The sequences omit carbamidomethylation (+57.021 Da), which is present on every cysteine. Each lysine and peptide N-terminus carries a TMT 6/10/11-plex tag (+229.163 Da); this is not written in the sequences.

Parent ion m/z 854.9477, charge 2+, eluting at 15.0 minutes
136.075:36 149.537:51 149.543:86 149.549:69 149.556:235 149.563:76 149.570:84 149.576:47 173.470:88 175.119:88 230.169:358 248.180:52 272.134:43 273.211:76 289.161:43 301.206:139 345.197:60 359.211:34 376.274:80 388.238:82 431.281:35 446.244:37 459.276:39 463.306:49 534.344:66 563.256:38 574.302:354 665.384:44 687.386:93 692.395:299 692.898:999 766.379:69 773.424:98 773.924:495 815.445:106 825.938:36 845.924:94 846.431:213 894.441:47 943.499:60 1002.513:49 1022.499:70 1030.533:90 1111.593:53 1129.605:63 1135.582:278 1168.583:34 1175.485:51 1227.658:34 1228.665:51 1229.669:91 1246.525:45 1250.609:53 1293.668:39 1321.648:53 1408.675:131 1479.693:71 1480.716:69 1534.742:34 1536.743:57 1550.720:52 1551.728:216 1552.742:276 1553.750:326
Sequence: ASADLQQSVYQNR
Confidence in the match: 90%
Also possible: none in contention
Calculated mass: 1707.8743 Da
Mass error: +3.8 ppm
Share of listed intensity explained: 37%
Taxon: Chaetomium thermophilum
Residues whose order the peaks leave open: Y10-Q11
Identified fragments:
y1	175.12
y2	289.16
y6	766.38
y7	894.44
y8	1022.50
y9	1135.58
y10	1250.61
y11	1321.65
y12	1408.68
b1	301.21
b2	388.24
b3	459.28
b4	574.30
b5	687.39
b6	815.45
b7	943.50
b8	1030.53
b9	1129.61
y2-NH3	272.13
y4-NH3	563.26
b9-H2O	1111.59
a1	273.21
a3	431.28
precursor-NH3^2	846.43
immonium Y	136.08
whole tag	230.17

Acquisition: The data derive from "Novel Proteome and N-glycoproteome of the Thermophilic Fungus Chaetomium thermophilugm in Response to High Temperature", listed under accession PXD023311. Sample source (organism): Thermochaetoides thermophila. Recorded for this sample: strain: CGMCC 3.17990; material: mycelium; medium: CCM medium; time: 3 days growth; temperature: 30, 50 and 55 °C mixed in one TMT set; fraction: 1. The sample was digested using trypsin. Precursors were fragmented using HCD; instrument: Q Exactive Plus.